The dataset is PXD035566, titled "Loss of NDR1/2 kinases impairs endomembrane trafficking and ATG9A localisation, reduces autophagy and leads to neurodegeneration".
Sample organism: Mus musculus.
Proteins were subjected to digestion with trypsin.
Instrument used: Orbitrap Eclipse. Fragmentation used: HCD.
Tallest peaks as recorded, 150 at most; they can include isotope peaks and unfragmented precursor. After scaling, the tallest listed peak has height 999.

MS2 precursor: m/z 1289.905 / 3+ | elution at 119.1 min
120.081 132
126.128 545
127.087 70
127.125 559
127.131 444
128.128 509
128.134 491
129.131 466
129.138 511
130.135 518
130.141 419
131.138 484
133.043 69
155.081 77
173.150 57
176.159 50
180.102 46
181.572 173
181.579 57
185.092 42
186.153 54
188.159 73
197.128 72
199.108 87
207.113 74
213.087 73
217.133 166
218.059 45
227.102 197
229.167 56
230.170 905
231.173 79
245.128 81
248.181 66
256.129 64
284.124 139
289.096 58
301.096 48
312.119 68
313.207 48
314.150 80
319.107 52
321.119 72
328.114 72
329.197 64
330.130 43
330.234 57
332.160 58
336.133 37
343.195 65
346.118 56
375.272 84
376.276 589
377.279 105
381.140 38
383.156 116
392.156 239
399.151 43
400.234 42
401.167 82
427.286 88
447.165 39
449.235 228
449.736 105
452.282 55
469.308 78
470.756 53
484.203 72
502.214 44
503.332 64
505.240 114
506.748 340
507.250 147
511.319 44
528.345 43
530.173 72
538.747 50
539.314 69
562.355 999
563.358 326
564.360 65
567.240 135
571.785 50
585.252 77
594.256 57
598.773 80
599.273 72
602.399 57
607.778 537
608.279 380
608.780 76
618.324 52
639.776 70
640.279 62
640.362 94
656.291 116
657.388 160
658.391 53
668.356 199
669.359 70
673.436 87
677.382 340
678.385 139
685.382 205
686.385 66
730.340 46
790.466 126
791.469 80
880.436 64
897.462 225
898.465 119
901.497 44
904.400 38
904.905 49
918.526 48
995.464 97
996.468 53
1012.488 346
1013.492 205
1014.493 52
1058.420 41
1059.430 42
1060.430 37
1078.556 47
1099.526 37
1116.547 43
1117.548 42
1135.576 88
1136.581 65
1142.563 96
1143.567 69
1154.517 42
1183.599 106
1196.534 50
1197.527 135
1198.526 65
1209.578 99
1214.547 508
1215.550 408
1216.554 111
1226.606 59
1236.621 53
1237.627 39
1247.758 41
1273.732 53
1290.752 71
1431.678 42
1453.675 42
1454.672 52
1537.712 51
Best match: [TMT6plex]-M[Oxidation]RSEPDDSDPFSFDGPEIM[Oxidation]GC[Carbamidomethyl]TGC[Carbamidomethyl]QIDWK[TMT6plex]
How sure: 90%
Share of listed intensity explained: 61%; Backbone bonds with an ion: 11 of 28; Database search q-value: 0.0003; From protein: Nucleosome assembly protein 1-like 1 (Nap1l1, P28656); Residues: 235-263; Protein's organism: Mus musculus; Measured neutral mass: 3866.693 Da
Marked peaks: 120.081 [immonium F], 126.128 [tag reporter], 127.125 [tag reporter], 127.131 [tag reporter], 128.128 [tag reporter], 128.134 [tag reporter], 129.131 [tag reporter], 129.138 [tag reporter], 130.135 [tag reporter], 130.141 [tag reporter], 131.138 [tag reporter], 133.043 [immonium C(cam)], 230.170 [intact tag], 231.173 [intact tag isotope], 284.124 [internal GPE], 301.096 [internal GC[Carbamidomethyl]T-H2O], 314.150 [internal PFS-H2O], 319.107 [internal GC[Carbamidomethyl]T], 328.114 [internal PDD], 332.160 [internal PFS], 346.118 [internal GC[Carbamidomethyl]Q], 376.276 [y_1], 377.279 [y_1 isotope], 399.151 [internal DGPE], 447.165 [internal TGC[Carbamidomethyl]Q], 469.308 [b_2-CH4SO], 530.173 [internal PDDSD], 538.747 [b_7 2+], 562.355 [y_2], 563.358 [y_2 isotope], 564.360 [y_2 2nd isotope], 594.256 [internal PFSFD], 639.776 [b_9 2+], 640.279 [b_9 2+ isotope], 677.382 [y_3], 678.385 [y_3 isotope], 685.382 [b_4-CH4SO], 686.385 [b_4-CH4SO isotope], 790.466 [y_4], 791.469 [y_4 isotope], 897.462 [b_6-CH4SO], 898.465 [b_6-CH4SO isotope], 901.497 [y_5-NH3], 918.526 [y_5], 1012.488 [b_7-CH4SO], 1013.492 [b_7-CH4SO isotope], 1014.493 [b_7-CH4SO 2nd isotope], 1078.556 [y_6], 1099.526 [b_8-CH4SO], 1135.576 [y_7], 1136.581 [y_7 isotope], 1214.547 [b_9-CH4SO], 1215.550 [b_9-CH4SO isotope], 1216.554 [b_9-CH4SO 2nd isotope], 1236.621 [y_8], 1237.627 [y_8 isotope], 1453.675 [y_10], 1454.672 [y_10 isotope]